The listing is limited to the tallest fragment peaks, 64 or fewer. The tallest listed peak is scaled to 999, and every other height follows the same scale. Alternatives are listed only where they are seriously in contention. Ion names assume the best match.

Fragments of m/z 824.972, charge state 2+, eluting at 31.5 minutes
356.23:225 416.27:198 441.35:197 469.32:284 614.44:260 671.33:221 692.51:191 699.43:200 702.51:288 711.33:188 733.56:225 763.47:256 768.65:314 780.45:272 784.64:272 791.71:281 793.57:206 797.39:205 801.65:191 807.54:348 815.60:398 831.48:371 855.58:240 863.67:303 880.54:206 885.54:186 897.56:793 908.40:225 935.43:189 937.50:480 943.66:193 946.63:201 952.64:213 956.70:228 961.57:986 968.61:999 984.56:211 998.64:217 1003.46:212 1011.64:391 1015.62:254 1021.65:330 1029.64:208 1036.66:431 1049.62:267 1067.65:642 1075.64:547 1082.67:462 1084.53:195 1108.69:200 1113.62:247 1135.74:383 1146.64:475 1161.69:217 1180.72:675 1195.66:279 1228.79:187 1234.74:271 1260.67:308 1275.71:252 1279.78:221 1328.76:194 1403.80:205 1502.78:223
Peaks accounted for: y6 702.51 | y7 +E 831.48 | y8 +H 968.61 | y9 +V 1067.65 | y10 +L 1180.72 | y11 +V 1279.78 | y15^2 768.65 | b6 469.32 | b12 1161.69 | b13 +N 1275.71 | b14 +Q 1403.80 | b15 +V 1502.78 | y3-H2O 356.23 | y9-H2O 1049.62 | a6 441.35
Proposed sequence: LAGGAVLVHETLNQVK, probability 99%
Intensity explained: 27%; Cleavages seen: 11 of 15; Stretches of unproven order: A2-A5, T11-L12

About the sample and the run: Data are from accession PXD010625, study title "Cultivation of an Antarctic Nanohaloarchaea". Recorded for this sample: run type: fraction series; organism: Candidatus Nanohaloarchaeum antarcticus with Halorubrum lacusprofundi (enrichment co-culture); material: cells (whole cell protein extract); extract: SDS-PAGE gel slice, in-gel trypsin digest; fraction: gel slice 52-95 kDa. Enzyme used for proteolysis: trypsin. The mass spectrometer used for acquisition was Orbitrap Fusion Lumos. The fragment scans are low resolution (about ±0.5 m/z).